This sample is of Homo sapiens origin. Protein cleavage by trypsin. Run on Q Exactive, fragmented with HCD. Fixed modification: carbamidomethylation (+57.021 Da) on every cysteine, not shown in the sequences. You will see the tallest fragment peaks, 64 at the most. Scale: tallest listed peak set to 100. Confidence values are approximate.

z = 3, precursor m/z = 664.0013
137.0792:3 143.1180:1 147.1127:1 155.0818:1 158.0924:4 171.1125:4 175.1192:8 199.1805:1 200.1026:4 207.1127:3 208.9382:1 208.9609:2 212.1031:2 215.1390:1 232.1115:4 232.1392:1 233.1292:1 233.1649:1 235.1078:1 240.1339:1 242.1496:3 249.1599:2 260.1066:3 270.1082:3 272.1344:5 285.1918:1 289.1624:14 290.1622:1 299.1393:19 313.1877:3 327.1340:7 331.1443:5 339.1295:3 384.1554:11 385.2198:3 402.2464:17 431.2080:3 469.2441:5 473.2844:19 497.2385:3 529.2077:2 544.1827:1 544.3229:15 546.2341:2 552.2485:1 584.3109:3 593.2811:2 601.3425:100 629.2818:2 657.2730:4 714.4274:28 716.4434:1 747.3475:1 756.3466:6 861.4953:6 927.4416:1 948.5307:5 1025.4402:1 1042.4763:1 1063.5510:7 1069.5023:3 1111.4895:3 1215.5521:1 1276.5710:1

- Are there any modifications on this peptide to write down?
  Yes - carbamylation on K7.

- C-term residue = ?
  Arginine (R)

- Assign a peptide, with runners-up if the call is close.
  YYGICVK[Carbamyl]DSFLGAALGGR [probable]

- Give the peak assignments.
  internal GI-CO 143.1180, y1-NH3 158.0924, internal GI 171.1125, y1 175.1192, internal GAA 200.1026, internal SF-CO 207.1127, internal CV-CO 232.1115, y2 232.1392, internal SF 235.1078, internal LGA 242.1496, internal CV 260.1066, y3-NH3 272.1344, y3 289.1624, a2 299.1393, internal LGAA 313.1877, b2 327.1340, internal GIC 331.1443, b3 384.1554, y4-NH3 385.2198, y4 402.2464, internal CVK[Carbamyl] 431.2080, a4 469.2441, y5 473.2844, b4 497.2385, y6 544.3229, internal CVK[Carbamyl]D 546.2341, y7-NH3 584.3109, y7 601.3425, b5 657.2730, y8 714.4274, b6 756.3466, y9 861.4953, b7 927.4416, y10 948.5307, b8-NH3 1025.4402, b8 1042.4763, y11 1063.5510, b9-H2O 1111.4895, b10 1276.5710